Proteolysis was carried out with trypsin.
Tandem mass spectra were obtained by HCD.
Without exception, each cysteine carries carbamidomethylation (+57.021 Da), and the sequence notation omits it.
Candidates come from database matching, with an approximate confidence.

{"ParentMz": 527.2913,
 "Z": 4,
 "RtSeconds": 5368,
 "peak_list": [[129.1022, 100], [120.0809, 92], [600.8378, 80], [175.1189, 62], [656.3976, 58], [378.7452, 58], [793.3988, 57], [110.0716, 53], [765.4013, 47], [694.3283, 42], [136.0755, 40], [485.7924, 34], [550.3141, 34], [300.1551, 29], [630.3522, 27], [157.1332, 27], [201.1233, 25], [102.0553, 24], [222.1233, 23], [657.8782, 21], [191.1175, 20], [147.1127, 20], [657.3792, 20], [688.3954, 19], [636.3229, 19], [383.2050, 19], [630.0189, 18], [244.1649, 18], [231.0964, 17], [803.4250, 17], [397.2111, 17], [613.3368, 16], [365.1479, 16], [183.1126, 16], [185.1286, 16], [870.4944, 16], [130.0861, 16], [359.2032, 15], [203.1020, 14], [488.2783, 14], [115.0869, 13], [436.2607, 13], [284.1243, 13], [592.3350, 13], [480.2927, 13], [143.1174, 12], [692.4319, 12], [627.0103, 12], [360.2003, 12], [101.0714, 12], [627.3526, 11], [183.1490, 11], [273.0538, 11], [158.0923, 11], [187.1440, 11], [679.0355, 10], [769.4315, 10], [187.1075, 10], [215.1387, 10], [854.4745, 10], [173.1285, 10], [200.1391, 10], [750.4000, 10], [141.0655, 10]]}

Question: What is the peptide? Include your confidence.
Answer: {"AFDRFGVITEVDIKRPSR": 0.99}

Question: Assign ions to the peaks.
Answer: 120.0809 [Imm-F], 600.8378 [y10^2+], 175.1189 [y1], 378.7452 [y6^2+], 793.3988 [b7], 765.4013 [a7], 694.3283 [b6], 485.7924 [y8^2+], 550.3141 [y9^2+], 630.3522 [y16^3+ iso1], 102.0553 [Imm-E], 657.8782 [y11^2+ iso1], 191.1175 [a2], 657.3792 [y11^2+], 630.0189 [y16^3+], 359.2032 [y3], 436.2607 [y7^2+], 158.0923 [y1-NH3], 679.0355 [y17^3+], 215.1387 [y5^3+]